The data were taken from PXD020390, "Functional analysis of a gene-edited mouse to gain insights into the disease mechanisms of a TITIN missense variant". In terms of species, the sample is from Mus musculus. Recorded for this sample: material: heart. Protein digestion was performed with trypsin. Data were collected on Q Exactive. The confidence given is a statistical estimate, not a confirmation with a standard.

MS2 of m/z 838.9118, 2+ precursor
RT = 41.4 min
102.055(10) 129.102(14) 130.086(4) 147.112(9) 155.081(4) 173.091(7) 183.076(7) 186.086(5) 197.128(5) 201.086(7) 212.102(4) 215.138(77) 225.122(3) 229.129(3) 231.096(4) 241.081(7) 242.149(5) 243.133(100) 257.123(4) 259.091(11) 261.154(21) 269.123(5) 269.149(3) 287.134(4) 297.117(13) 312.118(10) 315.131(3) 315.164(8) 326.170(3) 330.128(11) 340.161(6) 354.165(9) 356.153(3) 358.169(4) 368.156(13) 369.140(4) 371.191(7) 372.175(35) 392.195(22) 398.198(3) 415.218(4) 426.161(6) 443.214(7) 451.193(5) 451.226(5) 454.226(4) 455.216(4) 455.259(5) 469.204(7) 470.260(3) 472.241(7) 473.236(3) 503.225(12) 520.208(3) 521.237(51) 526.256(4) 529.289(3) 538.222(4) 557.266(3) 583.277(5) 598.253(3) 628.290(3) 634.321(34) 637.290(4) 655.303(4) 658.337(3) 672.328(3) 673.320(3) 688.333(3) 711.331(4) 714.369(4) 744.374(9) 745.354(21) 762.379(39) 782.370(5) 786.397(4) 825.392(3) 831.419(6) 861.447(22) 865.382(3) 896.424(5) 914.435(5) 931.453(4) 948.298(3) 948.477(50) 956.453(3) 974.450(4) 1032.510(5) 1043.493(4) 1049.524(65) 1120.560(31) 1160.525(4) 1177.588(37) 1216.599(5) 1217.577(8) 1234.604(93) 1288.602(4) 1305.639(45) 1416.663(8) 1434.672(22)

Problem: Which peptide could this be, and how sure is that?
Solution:
* LEEAGGATSVQIEMNK (confident)

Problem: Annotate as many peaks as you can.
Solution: {"y1": 147.112, "y2": 261.154, "y3": 392.195, "y4": 521.237, "y5": 634.321, "y6": 762.379, "y7": 861.447, "y8": 948.477, "y9": 1049.524, "y10": 1120.560, "y11": 1177.588, "y12": 1234.604, "y13": 1305.639, "y14": 1434.672, "y15^2": 782.370, "b2": 243.133, "b3": 372.175, "b4": 443.214, "b7": 628.290, "b11": 1043.493, "b14": 1416.663, "y1-H2O": 129.102, "y1-NH3": 130.086, "y4-H2O": 503.225, "y6-H2O": 744.374, "y6-NH3": 745.354, "y8-NH3": 931.453, "y12-H2O": 1216.599, "y12-NH3": 1217.577, "b2-H2O": 225.122, "b3-H2O": 354.165, "b8-H2O": 711.331, "a2": 215.138, "a4": 415.218, "int AT-H2O": 155.081, "int AT": 173.091, "int EA-H2O": 183.076, "int AGG": 186.086, "int EA": 201.086, "int EE-CO": 231.096, "int EE-H2O": 241.081, "int QI": 242.149, "int AGGA": 257.123, "int EE": 259.091, "int GGAT": 287.134, "int EEA-H2O": 312.118, "int EAGG": 315.131, "int SVQ": 315.164, "int EEA": 330.128, "int QIE": 371.191, "int VQIE": 470.260, "immonium E": 102.055}

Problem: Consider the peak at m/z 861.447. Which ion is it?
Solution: m/z 861.447 = y7; the last 7 residues (VQIEMNK), charge 1+.